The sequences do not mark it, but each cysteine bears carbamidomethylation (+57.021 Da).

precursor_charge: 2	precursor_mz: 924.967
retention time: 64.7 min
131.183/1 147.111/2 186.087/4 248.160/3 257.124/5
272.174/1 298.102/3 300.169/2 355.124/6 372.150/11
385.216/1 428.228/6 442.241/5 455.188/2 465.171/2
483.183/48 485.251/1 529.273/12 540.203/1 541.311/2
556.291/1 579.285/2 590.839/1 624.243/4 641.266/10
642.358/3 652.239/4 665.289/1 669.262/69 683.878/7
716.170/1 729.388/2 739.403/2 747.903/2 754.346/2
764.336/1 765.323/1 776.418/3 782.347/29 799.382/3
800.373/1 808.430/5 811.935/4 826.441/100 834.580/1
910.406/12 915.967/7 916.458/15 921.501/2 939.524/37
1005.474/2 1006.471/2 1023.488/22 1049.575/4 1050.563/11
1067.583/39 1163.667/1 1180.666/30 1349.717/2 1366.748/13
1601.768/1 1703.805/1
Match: (pyro)-QDAGQWLQLPSISGHTK
Confidence: 0.99
Modified residues: cyclisation to pyroglutamate on the N-terminus
Formula: C82H125N23O26
Theoretical neutral mass: 1847.9166 Da
Share of listed intensity explained: 97%
Backbone bonds with an ion: 15 of 16
From protein: Elongator complex protein 2 (elp2, O94533)
Location: 355-371
Organism: Schizosaccharomyces pombe
Observed mass: 1847.919 Da
Residues the ladder does not order: Q1-D2
Peak labels: y8+ at 826.441 | b6+ at 669.262 | b5+ at 483.183 | y10+ at 1067.583 | y9+ at 939.524 | y11+ at 1180.666 | b7+ at 782.347 | b9+ at 1023.488 | precursor-NH3++ at 916.458 | y12+ at 1366.748 | b8+ at 910.406 | y5+ at 529.273 | y10-NH3+ at 1050.563 | DAGQ internal at 372.150 | a6+ at 641.266 | y12++ at 683.878 | precursor-H2O++ at 915.967 | b4+ at 355.124 | QWL internal at 428.228 | y8-H2O+ at 808.430 | y4+ at 442.241 | AGQ internal at 257.124 | y15++ at 811.935 | b6-NH3+ at 652.239 | GQ internal at 186.087 | y10-H2O+ at 1049.575 | b3+ at 298.102 | y2+ at 248.160 | y6+ at 642.358 | y14++ at 776.418 | y7+ at 729.388 | y13++ at 747.903 | b5-H2O+ at 465.171 | WL internal at 300.169 | b9-NH3+ at 1006.471 | y1+ at 147.111 | y12-NH3+ at 1349.717 | WLQL internal at 541.311 | a5+ at 455.188 | a7+ at 754.346 | b9-H2O+ at 1005.474 | PSISGH internal at 579.285 | y3+ at 385.216 | b7-NH3+ at 765.323 | b7-H2O+ at 764.336 | y11++ at 590.839 | QWLQ internal at 556.291 | b15+ at 1601.768 | WL-CO internal at 272.174 | GQWL internal at 485.251

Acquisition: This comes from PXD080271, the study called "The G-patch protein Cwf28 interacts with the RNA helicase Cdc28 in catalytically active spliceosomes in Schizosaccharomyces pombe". Material from Schizosaccharomyces pombe was analysed. The sample: strain: h- cwf28-TAP::KanMX4; genotype: Cwf28 C-terminally TAP-tagged; material: tandem affinity purification eluate from cells; treatment: bait: Cwf28-TAP; medium: YE + 5S, 32 °C; extract: tandem affinity purification, tryptic digest. Peptides were produced with trypsin as the protease. Mass spectrometer: LTQ Orbitrap Elite. Fragmentation method: HCD.